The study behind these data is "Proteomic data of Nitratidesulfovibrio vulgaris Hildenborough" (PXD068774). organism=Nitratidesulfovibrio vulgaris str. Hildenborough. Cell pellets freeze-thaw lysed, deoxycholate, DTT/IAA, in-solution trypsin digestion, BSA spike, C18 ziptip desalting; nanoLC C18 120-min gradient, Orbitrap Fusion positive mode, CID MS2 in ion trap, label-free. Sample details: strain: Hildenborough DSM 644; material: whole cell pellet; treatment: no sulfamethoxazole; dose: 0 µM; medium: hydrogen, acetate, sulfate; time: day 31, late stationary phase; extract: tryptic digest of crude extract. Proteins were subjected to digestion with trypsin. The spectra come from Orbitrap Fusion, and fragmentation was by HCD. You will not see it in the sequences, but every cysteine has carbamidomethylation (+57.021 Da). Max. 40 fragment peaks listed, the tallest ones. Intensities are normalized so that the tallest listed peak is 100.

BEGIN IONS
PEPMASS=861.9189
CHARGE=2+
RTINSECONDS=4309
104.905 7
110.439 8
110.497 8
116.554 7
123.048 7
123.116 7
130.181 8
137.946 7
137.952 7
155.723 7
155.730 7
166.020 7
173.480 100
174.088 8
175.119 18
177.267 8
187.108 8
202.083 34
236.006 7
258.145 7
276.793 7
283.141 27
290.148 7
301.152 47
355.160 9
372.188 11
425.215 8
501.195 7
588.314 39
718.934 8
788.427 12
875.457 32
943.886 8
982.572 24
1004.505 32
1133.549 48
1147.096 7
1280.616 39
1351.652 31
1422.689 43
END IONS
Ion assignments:
a2: 174.09
y1: 175.12
int. SV: 187.11
b2: 202.08
int. SVA: 258.15
b3-H2O: 283.14
y2: 290.15
b3: 301.15
b4-NH3: 355.16
b4: 372.19
b5-H2O: 425.22
y5: 588.31
y7: 788.43
y8: 875.46
y9: 1004.51
y10: 1133.55
y11: 1280.62
y12: 1351.65
y13: 1422.69
Leading candidate: NSVAAFEESSLGQLDR, very high
Mods: none
Chemical formula: C72H115N21O28
Protein match: Methyl-accepting chemotaxis protein, putative (DVU_2309, Q729P1)
Protein positions: 33-48
Neutral mass: 1721.823 Da
Residues the ladder does not order: N1-S2, S10-L11, G12-L14